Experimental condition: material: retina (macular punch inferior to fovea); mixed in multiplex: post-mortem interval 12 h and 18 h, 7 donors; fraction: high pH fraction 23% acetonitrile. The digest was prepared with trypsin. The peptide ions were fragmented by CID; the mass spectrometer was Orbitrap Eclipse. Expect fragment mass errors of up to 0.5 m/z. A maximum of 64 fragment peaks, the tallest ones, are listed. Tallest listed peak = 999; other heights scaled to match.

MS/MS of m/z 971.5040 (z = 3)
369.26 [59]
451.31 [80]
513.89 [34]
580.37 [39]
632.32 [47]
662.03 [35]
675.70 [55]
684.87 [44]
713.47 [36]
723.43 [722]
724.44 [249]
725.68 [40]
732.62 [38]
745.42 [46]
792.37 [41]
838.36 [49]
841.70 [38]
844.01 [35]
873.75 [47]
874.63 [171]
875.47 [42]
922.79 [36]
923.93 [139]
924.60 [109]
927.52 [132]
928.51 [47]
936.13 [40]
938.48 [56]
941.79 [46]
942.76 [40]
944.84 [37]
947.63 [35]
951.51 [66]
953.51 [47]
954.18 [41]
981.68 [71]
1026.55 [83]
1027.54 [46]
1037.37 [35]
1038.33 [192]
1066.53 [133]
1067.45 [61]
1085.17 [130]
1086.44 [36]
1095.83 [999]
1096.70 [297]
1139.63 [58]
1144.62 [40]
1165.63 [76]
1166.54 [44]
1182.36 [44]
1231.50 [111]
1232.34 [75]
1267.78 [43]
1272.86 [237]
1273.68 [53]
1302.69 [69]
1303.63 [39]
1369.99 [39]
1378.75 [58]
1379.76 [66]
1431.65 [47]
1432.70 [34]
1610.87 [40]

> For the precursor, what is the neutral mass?
Mass (neutral) 2911.490 Da, computed as (m/z − 1.00728) × 3.

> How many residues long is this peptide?
23 residues.

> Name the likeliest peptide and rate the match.
1) [TMTpro]-SYSAVDVLQTLEHVDLDPQEPPR [0.99]

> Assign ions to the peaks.
mz,ion
369.26,y3
713.47,b4
723.43,y6
724.44,y6 iso1
838.36,y7
874.63,b13^2
923.93,b14^2
927.52,b6
928.51,b6 iso1
951.51,y8
981.68,b15^2
1026.55,b7
1027.54,b7 iso1
1038.33,b16^2
1066.53,y9
1067.45,y9 iso1
1095.83,b17^2
1139.63,b8
1165.63,y10
1166.54,y10 iso1
1267.78,b9
1272.86,b20^2
1302.69,y11
1303.63,y11 iso1
1431.65,y12
1432.70,y12 iso1
1610.87,b12

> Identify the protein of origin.
Malonyl-CoA-acyl carrier protein transacylase, mitochondrial (MCAT, Q8IVS2), residues 368 to 390.

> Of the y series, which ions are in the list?
y3, y6, y7, y8, y9, y10, y11 and y12.